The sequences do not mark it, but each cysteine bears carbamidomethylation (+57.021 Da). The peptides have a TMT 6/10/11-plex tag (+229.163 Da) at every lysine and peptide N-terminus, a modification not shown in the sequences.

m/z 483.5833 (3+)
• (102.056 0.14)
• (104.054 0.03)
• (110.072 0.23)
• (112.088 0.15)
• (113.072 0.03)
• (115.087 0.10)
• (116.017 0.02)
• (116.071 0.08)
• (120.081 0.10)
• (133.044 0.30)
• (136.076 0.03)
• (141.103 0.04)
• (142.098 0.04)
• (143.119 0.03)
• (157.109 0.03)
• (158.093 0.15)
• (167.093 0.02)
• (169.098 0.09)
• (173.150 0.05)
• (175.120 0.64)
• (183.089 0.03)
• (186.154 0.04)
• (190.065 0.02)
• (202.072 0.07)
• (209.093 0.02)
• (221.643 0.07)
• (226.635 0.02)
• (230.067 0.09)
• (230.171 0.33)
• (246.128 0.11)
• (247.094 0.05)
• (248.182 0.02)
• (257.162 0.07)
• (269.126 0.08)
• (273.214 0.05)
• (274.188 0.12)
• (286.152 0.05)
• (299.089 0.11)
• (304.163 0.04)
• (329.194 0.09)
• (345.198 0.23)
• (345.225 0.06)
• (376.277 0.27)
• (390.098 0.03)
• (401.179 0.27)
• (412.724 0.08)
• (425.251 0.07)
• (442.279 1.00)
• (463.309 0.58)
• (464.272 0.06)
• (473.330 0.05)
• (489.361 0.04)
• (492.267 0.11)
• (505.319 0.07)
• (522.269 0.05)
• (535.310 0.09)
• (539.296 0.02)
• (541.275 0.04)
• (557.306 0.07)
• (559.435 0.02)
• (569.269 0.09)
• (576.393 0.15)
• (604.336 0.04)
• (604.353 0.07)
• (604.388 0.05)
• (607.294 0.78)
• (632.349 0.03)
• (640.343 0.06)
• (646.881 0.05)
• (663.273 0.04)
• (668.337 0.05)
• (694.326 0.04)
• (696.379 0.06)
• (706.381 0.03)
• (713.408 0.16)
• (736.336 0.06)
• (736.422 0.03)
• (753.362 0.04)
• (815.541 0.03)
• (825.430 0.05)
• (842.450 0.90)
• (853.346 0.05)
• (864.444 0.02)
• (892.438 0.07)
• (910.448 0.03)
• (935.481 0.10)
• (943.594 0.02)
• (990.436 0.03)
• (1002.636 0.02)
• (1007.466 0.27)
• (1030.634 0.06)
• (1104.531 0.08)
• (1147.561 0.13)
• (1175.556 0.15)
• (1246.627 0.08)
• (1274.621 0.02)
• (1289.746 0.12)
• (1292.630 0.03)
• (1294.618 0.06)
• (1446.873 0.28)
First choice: DFDERDPAVR
Conf.: 0.99
PTMs: only the fixed ones; Elemental formula: C59[13C]4H98N17[15N]O21; Calculated mass: 1447.7258 Da; Protein: Phosphoenolpyruvate synthase (ppsA, Q0KA33); Neutral mass: 1447.728 Da
Assignments:
immonium E: 102.056
immonium R-NH3: 112.088
immonium F: 120.081
PA-CO internal: 141.103
y1-H2O+: 157.109
y1-NH3+: 158.093
PA internal: 169.098
y1+: 175.120
y4++: 221.643
cleaved tag: 230.171
y2-NH3+: 257.162
y2+: 274.188
ER internal: 286.152
b1+: 345.198
y3+: 345.225
DER internal: 401.179
y7-H2O++: 412.724
y4-NH3+: 425.251
y4+: 442.279
a2+: 464.272
b2+: 492.267
y5-H2O+: 539.296
y5+: 557.306
b3+: 607.294
y6-NH3+: 696.379
y6+: 713.408
b4+: 736.336
y7-NH3+: 825.430
y7+: 842.450
a5+: 864.444
b5+: 892.438
b6-NH3+: 990.436
b6+: 1007.466
a8+: 1147.561
b8+: 1175.556
a9+: 1246.627
b9+: 1274.621

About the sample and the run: Sample source (organism): Cupriavidus necator H16. Recorded for this sample: strain: H16; material: cells. Proteins were digested with trypsin. Data were collected on Q Exactive. The software merged each recognised isotope cluster into one peak at charge 1.